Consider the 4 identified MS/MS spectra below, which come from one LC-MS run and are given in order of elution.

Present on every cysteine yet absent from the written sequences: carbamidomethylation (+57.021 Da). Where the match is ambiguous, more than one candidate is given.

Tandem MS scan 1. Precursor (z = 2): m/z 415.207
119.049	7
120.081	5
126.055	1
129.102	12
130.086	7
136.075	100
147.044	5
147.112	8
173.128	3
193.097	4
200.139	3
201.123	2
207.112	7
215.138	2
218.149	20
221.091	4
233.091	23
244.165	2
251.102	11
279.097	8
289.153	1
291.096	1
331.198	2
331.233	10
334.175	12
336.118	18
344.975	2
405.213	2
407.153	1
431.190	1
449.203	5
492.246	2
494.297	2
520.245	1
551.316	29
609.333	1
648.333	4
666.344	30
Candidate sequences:
1. YDGYLAK - confident
Elemental formula: C39H56N8O12 | Source protein: Peptidyl-prolyl cis-trans isomerase FKBP7 (FKBP7, Q9Y680)
Ions assigned: 129.10 [y1-H2O] | 130.09 [y1-NH3] | 136.08 [imm. Y] | 147.11 [y1] | 193.10 [internal-GY-CO] | 200.14 [y2-H2O] | 201.12 [y2-NH3] | 218.15 [y2] | 221.09 [internal-GY] | 251.10 [a2] | 279.10 [b2] | 331.23 [y3] | 334.18 [internal-GYL] | 336.12 [b3] | 405.21 [internal-GYLA] | 449.20 [internal-DGYL] | 494.30 [y4] | 551.32 [y5] | 648.33 [y6-H2O] | 666.34 [y6]

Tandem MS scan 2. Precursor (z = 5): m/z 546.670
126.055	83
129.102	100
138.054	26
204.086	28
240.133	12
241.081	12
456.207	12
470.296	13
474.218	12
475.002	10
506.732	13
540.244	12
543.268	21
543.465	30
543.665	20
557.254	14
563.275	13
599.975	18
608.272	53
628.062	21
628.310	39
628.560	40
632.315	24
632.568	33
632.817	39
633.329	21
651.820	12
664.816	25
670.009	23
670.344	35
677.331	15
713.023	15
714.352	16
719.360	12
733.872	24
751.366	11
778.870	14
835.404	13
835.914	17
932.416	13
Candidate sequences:
1. KEESTEEVKIEVLHRPENCSKTS - fairly confident
Elemental formula: C113H189N33O43S | Source protein: Peptidyl-prolyl cis-trans isomerase FKBP7 (FKBP7, Q9Y680)
Ions assigned: 240.13 [b2-H2O] | 456.21 [b4-H2O] | 470.30 [internal-EVKI] | 474.22 [b4] | 543.27 [p-NH3 5+] | 543.47 [p-NH3 5+ isotope] | 543.67 [p-NH3 5+ 2nd isotope] | 557.25 [b5-H2O] | 599.98 [y15 3+] | 608.27 [y10 2+] | 651.82 [b11 2+] | 664.82 [y11 2+] | 714.35 [y12 2+] | 778.87 [y13 2+] | 835.40 [y14 2+] | 932.42 [b8]

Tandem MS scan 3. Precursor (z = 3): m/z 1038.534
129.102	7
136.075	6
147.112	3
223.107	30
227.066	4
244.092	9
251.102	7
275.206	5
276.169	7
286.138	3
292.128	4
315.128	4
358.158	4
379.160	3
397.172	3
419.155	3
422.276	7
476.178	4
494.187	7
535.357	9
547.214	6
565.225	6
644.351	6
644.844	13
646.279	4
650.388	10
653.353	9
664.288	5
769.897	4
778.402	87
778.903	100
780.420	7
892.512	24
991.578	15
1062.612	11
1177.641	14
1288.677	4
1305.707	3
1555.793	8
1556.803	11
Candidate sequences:
1. REFEKDEKPRDKSYQDAVLEDIFKK - fairly confident
Elemental formula: C138H217N37O45 | Source protein: Peptidyl-prolyl cis-trans isomerase FKBP7 (FKBP7, Q9Y680)
Ions assigned: 129.10 [y1-H2O] | 136.08 [imm. Y] | 147.11 [y1] | 223.11 [internal-SY-CO] | 244.09 [internal-QD] | 251.10 [internal-SY] | 275.21 [y2] | 276.17 [internal-FK] | 286.14 [internal-DAV] | 292.13 [internal-YQ] | 315.13 [internal-QDA] | 358.16 [internal-LED] | 379.16 [internal-SYQ] | 422.28 [y3] | 494.19 [internal-SYQD] | 535.36 [y4] | 644.35 [y11-H2O 2+] | 644.84 [y11-NH3 2+] | 650.39 [y5] | 653.35 [y11 2+] | 778.40 [y13 2+] | 778.90 [y13 2+ isotope] | 892.51 [y7] | 991.58 [y8] | 1062.61 [y9] | 1177.64 [y10] | 1288.68 [y11-NH3] | 1305.71 [y11] | 1555.79 [y13] | 1556.80 [y13 isotope]

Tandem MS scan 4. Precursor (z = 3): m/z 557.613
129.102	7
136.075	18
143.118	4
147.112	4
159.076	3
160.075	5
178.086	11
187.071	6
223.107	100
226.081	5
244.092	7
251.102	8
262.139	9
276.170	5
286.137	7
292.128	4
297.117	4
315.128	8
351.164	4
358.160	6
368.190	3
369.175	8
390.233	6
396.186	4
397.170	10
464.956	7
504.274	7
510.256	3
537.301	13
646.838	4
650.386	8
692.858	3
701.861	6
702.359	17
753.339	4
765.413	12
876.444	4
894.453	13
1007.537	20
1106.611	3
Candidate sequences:
1. SYQDAVLEDIFKKN[Deamidated] - confident
Elemental formula: C75H115N17O26 | Source protein: Peptidyl-prolyl cis-trans isomerase FKBP7 (FKBP7, Q9Y680)
Ions assigned: 136.08 [imm. Y] | 159.08 [internal-DA-CO] | 187.07 [internal-DA] | 223.11 [a2] | 244.09 [internal-QD] | 251.10 [b2] | 262.14 [y2] | 276.17 [internal-FK] | 286.14 [internal-DAV] | 292.13 [internal-YQ] | 315.13 [internal-QDA] | 351.16 [a3] | 358.16 [internal-LED] | 390.23 [y3] | 504.27 [y8 2+] | 537.30 [y4] | 646.84 [y11 2+] | 650.39 [y5] | 701.86 [y12-H2O 2+] | 702.36 [y12-NH3 2+] | 765.41 [y6] | 876.44 [y7-H2O] | 894.45 [y7] | 1007.54 [y8] | 1106.61 [y9]

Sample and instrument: Sample organism: Homo sapiens. Fragmentation was done with HCD.